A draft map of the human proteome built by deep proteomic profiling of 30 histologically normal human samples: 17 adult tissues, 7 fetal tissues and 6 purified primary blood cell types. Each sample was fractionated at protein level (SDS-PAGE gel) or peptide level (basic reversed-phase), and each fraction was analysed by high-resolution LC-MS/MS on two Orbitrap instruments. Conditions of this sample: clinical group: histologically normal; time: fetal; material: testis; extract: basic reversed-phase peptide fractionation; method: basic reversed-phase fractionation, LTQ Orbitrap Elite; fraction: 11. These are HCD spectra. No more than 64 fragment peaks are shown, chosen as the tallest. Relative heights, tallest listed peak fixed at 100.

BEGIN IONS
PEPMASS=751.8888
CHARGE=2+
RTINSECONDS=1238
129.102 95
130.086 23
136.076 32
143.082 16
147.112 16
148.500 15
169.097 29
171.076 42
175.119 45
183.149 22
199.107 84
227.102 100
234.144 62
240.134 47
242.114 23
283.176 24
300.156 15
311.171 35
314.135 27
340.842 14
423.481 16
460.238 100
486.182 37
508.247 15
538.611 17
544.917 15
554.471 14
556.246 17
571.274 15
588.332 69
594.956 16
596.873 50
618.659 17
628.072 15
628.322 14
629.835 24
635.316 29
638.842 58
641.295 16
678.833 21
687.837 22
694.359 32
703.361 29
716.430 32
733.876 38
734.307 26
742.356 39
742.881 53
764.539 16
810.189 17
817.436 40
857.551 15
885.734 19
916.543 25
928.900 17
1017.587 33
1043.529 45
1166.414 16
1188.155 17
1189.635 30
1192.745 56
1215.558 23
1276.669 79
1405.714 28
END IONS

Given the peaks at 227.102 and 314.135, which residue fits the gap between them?
Gap of 87.033 observed, consistent with residue mass 87.032 for serine (S).

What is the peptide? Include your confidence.
PESGDTTVKKPESK (0.99)

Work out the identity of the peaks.
129.102 (y(1)-H2O), 130.086 (y(1)-NH3), 147.112 (y(1)), 199.107 (a(2)), 227.102 (b(2)), 234.144 (y(2)), 314.135 (b(3)), 460.238 (y(4)), 486.182 (b(5)), 588.332 (y(5)), 629.835 (y(12)-H2O++), 635.316 (b(12)++), 638.842 (y(12)++), 678.833 (b(13)++), 694.359 (y(13)-H2O++), 703.361 (y(13)++), 716.430 (y(6)), 742.881 (prec-H2O++), 916.543 (y(8)), 1017.587 (y(9)), 1043.529 (b(10)), 1189.635 (y(11)), 1276.669 (y(12)), 1405.714 (y(13))

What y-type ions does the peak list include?
y1, y2, y4, y5, y6, y8, y9, y11, y12 and y13.

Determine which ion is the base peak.
Identity of m/z 460.238: y(4) - the last 4 residues (PESK), charge 1+.

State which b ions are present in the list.
b2, b3, b5, b10, b12 and b13.

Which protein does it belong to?
Ribosomal L1 domain-containing protein 1 (RSL1D1, O76021), residues 323 to 336.